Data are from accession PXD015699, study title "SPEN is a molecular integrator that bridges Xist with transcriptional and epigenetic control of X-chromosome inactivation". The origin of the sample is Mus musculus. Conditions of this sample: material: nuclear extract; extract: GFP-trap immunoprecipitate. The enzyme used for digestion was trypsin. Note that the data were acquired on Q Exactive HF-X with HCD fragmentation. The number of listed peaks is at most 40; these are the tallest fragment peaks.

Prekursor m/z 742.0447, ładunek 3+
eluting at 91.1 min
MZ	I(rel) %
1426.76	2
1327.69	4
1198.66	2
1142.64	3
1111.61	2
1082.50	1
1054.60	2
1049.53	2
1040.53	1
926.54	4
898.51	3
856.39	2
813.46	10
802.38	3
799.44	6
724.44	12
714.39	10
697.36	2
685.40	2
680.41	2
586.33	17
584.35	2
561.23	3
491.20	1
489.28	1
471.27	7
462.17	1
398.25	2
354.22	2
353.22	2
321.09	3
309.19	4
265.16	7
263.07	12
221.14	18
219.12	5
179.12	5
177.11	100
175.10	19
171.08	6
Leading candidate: YGVQNFFPEPFVNTLPQAR (high, 90%)
Molecular formula: C105H150N26O28
Precursor mass error: +0.4 ppm
Intensity explained: 9%
Bonds covered: 7 of 18
Protein: Eomesodermin homolog (Eomes, O54839)
Species: Mus musculus
Order taken from the database: Y1-F7, P8-E9, P10-F11, P16-R19
Explained peaks:
471.27	y4
584.35	y5
685.40	y6
799.44	y7
898.51	y8
1142.64	y10
856.39	b7
1082.50	b9